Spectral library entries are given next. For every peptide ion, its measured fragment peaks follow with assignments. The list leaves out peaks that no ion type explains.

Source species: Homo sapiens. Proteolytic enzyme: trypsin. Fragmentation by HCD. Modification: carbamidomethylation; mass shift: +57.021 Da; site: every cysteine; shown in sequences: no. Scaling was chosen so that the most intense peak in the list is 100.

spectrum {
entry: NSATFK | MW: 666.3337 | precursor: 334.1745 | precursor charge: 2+
120.0814[23.8] = F immonium
129.1027[30.5] = y1-H2O+
130.0866[12.0] = y1-NH3+
147.1133[57.4] = y1+
174.0882[38.4] = a2+
202.0825[26.3] = b2+
294.1816[60.1] = y2+
395.2300[100.0] = y3+
448.2557[7.2] = y4-H2O+
466.2671[47.0] = y4+
553.3011[53.0] = y5+
}
Confidence: 99%